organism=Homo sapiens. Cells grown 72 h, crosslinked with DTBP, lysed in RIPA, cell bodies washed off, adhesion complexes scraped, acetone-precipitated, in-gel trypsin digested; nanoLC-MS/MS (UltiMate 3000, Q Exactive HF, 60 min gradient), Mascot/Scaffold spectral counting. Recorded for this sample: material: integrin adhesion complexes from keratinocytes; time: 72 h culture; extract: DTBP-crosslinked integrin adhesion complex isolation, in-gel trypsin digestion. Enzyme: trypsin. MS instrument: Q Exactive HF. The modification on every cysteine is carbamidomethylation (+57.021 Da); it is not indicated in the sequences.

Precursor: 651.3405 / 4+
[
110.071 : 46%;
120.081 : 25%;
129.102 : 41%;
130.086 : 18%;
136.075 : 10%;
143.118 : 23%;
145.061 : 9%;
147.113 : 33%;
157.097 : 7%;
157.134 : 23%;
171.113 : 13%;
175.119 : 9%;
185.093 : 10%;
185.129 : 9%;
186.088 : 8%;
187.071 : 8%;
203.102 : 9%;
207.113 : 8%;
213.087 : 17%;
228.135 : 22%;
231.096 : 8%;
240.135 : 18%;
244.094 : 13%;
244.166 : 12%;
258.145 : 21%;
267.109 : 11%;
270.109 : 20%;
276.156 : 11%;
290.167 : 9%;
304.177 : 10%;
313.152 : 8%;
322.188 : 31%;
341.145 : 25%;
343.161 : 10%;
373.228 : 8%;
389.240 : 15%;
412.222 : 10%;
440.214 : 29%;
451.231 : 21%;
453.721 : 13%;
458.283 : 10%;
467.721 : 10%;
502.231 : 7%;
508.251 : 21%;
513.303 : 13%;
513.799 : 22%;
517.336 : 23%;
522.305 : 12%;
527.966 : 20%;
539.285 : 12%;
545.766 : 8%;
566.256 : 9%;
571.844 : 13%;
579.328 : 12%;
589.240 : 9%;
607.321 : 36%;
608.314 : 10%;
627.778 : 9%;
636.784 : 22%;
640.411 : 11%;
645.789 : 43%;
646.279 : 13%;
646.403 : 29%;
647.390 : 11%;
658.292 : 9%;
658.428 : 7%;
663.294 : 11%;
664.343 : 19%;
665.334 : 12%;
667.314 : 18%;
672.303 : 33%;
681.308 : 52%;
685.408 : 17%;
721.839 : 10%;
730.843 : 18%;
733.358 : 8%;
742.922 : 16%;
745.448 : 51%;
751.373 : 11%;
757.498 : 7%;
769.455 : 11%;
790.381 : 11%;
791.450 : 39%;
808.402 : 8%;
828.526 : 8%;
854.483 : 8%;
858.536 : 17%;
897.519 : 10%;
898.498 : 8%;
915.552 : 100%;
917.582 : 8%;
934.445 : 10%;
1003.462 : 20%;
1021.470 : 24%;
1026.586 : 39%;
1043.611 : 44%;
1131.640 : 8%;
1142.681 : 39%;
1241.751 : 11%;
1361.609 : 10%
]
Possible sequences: unidentified
Precursor neutral mass: 2601.333 Da